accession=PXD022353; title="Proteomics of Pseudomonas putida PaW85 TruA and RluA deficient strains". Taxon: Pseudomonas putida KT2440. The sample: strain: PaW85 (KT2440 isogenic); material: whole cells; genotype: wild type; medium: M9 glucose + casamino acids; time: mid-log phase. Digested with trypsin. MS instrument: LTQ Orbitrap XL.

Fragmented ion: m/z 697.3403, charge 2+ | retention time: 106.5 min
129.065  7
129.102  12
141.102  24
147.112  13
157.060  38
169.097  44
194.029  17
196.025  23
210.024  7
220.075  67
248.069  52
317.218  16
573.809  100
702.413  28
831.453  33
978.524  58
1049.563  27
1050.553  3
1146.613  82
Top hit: C[Carbamidomethyl]SPAFESQAVGIK
How sure: 99%
Modifications: carbamidomethylation on C1
Elemental formula: C60H96N16O20S
Calculated mass: 1392.6708 Da
Mass error: -3.4 ppm
Matched intensity: 85%
Bonds covered: 7 of 12
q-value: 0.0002
Source protein: 2-amino-4-hydroxy-6-hydroxymethyldihydropteridine diphosphokinase (PP_0393, Q88QU3)
Location: 36-48
Protein's organism: Pseudomonas putida
Measured neutral mass: 1392.666 Da
Order not fixed by the main ion series: C1-S2, S7-V10, G11-I12
Interpreted peaks: 573.809: y11++, 1146.613: y11, 220.075: a2, 978.524: y9, 248.069: b2, 169.097: internal-PA, 831.453: y8, 702.413: y7, 1049.563: y10, 141.102: internal-PA-CO, 317.218: y3, 147.112: y1, 129.102: y1-H2O